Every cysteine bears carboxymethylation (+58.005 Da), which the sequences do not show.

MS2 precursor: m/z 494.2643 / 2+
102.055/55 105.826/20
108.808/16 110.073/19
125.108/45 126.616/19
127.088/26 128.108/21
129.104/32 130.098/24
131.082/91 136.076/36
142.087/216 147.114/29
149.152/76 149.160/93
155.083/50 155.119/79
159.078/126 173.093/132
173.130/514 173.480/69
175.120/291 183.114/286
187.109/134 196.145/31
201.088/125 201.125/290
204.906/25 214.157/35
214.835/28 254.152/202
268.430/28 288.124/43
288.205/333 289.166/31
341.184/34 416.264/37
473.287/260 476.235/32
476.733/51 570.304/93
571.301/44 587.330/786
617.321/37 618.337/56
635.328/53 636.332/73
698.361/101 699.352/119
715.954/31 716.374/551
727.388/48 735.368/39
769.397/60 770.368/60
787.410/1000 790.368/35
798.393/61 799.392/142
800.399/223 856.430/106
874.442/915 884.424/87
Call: LSAENGQLR [0.99]
Chemical formula: C40H70N14O15
Matched intensity: 74%
Bond coverage: 8 of 8
Protein: Paramyosin (MEDL_24660, A0A8S3RM96)
Protein positions: 389-397
Observed mass: 986.514 Da
Peptide ends: one end was not made by the enzyme
Stretches of unproven order: none
Annotated peaks:
102.055/55[imm E] 105.826/20[?]
108.808/16[?] 110.073/19[?]
125.108/45[?] 126.616/19[?]
127.088/26[?] 128.108/21[?]
129.104/32[?] 130.098/24[?]
131.082/91[SA-CO internal] 136.076/36[?]
142.087/216[?] 147.114/29[?]
149.152/76[?] 149.160/93[?]
155.083/50[?] 155.119/79[?]
159.078/126[SA internal] 173.093/132[AE-CO internal]
173.130/514[a2] 173.480/69[?]
175.120/291[y1] 183.114/286[b2-H2O]
187.109/134[?] 196.145/31[?]
201.088/125[AE internal] 201.125/290[b2]
204.906/25[?] 214.157/35[?]
214.835/28[?] 254.152/202[b3-H2O]
268.430/28[?] 288.124/43[SAE internal]
288.205/333[y2] 289.166/31[?]
341.184/34[?] 416.264/37[y3]
473.287/260[y4] 476.235/32[?]
476.733/51[?] 570.304/93[y5-NH3]
571.301/44[?] 587.330/786[y5]
617.321/37[?] 618.337/56[?]
635.328/53[?] 636.332/73[?]
698.361/101[y6-H2O] 699.352/119[y6-NH3]
715.954/31[?] 716.374/551[y6]
727.388/48[?] 735.368/39[?]
769.397/60[y7-H2O] 770.368/60[?]
787.410/1000[y7] 790.368/35[?]
798.393/61[?] 799.392/142[?]
800.399/223[?] 856.430/106[y8-H2O]
874.442/915[y8] 884.424/87[?]

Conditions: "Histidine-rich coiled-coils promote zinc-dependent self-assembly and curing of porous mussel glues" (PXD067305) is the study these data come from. The sample was obtained from Mytilus edulis. The peptides result from digestion with trypsin. Analysis was carried out on Orbitrap Fusion.